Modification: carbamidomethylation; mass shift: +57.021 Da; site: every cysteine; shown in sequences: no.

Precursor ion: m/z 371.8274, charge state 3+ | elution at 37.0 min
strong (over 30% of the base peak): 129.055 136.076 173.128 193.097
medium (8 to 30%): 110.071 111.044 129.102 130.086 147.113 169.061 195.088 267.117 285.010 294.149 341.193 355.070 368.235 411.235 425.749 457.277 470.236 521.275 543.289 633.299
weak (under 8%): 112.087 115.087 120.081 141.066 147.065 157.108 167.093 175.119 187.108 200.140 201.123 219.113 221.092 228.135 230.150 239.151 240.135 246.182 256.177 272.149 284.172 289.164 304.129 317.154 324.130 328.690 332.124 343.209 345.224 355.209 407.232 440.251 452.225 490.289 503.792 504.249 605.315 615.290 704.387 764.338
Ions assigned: {"imm H": 110.071, "y1-H2O+": 129.102, "y1-NH3+": 130.086, "imm Y": 136.076, "y1+": 147.113, "b2-H2O+": 169.061, "y2+": 284.172, "y5++": 317.154, "internal EGH": 324.130, "b3-H2O+": 332.124, "y3+": 341.193, "y4-H2O+": 452.225, "y4+": 470.236, "y5-H2O+": 615.290, "y5+": 633.299, "y6+": 764.338}
Candidate: EGYMYEGHK [0.99]
Chemical formula: C49H68N12O16S
Cleavages seen: 6 of 8
Source protein: Isoleucine--tRNA ligase (ileS, A0A857DG91)
Location: 170-178
Taxon: Dehalobacter restrictus
Observed mass: 1112.460 Da

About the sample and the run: The origin of the sample is Dehalobacter restrictus. Cell-free extracts and soluble and membrane fractions from cultures grown on H2 with tetrachloroethene were analysed by discovery shotgun proteomics. These runs guided peptide selection for a targeted, heavy-peptide quantification. Digestion protease: trypsin. Mass spectrometer: Orbitrap Exploris 480. Fragmentation method: HCD.